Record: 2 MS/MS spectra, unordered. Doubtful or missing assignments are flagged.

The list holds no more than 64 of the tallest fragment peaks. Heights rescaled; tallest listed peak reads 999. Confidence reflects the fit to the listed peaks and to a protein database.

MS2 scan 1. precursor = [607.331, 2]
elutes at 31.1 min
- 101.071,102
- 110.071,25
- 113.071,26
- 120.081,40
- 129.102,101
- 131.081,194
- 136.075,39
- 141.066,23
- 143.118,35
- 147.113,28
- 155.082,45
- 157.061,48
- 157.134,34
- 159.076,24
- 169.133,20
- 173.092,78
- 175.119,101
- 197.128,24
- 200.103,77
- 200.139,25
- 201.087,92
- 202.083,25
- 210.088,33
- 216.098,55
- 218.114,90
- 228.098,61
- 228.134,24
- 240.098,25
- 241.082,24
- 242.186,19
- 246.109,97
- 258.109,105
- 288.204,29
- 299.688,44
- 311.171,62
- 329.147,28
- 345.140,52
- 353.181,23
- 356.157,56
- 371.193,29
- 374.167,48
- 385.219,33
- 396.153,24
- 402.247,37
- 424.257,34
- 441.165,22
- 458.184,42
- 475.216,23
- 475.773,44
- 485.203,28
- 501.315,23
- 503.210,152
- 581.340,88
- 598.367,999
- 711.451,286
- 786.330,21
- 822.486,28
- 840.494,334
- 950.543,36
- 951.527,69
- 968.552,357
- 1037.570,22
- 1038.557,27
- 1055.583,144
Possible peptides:
1. [Carbamidomethyl]-TSQEIPVNIR (favoured, 80%)
Identified fragments: y5 at 598.367 | y8 at 968.552 | y7 at 840.494 | y6 at 711.451 | a1 at 131.081 | b4 at 503.210 | y9 at 1055.583 | QE internal at 258.109 | imm(Q) at 101.071 | y1 at 175.119 | b2 at 246.109 | a2 at 218.114 | y5-NH3 at 581.340 | y8-NH3 at 951.527 | PVN internal at 311.171 | b2-H2O at 228.098 | b3-H2O at 356.157 | SQ internal at 216.098 | SQE internal at 345.140 | b3 at 374.167 | y5^2 at 299.688 | y8-H2O^2 at 475.773 | y3 at 402.247 | y8-H2O at 950.543 | IPVN internal at 424.257 | y3-NH3 at 385.219 | QEI internal at 371.193 | y2 at 288.204 | y7-H2O at 822.486 | b4-H2O at 485.203 | y9-NH3 at 1038.557 | QE-H2O internal at 240.098 | NI-CO internal at 200.139 | b1 at 159.076 | NI internal at 228.134 | PV internal at 197.128 | y4 at 501.315 | QEI-H2O internal at 353.181 | a4 at 475.216 | y9-H2O at 1037.570 | PV-CO internal at 169.133

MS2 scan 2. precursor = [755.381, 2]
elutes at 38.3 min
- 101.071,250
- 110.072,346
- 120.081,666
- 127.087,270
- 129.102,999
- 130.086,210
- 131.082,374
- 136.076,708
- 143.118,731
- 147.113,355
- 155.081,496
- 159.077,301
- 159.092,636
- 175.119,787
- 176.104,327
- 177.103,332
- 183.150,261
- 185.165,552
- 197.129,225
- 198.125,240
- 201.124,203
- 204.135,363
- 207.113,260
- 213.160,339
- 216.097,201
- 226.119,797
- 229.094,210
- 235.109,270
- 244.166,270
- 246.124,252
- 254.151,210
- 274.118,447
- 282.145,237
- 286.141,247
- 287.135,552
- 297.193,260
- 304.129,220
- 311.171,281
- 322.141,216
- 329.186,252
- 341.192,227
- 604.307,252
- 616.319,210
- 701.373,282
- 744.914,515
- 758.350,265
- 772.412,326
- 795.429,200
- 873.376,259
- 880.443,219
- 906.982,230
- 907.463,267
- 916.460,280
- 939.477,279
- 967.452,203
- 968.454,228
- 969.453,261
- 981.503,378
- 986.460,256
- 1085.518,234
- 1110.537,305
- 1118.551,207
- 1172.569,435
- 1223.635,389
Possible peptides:
1. [Carbamidomethyl]-TQLETYISNLDR (favoured, 80%)
Identified fragments: y1 at 175.119 | imm(Y) at 136.076 | b2 at 287.135 | y10 at 1223.635 | y8 at 981.503 | a1 at 131.082 | y9 at 1110.537 | b1 at 159.077 | y5 at 604.307 | imm(Q) at 101.071 | y7 at 880.443

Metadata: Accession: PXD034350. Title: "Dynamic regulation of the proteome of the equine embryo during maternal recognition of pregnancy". This sample is of Equus caballus origin. Experimental condition: material: embryo (conceptus). The peptides come from proteins digested with trypsin. The instrument was Q Exactive HF, and the fragmentation method was HCD.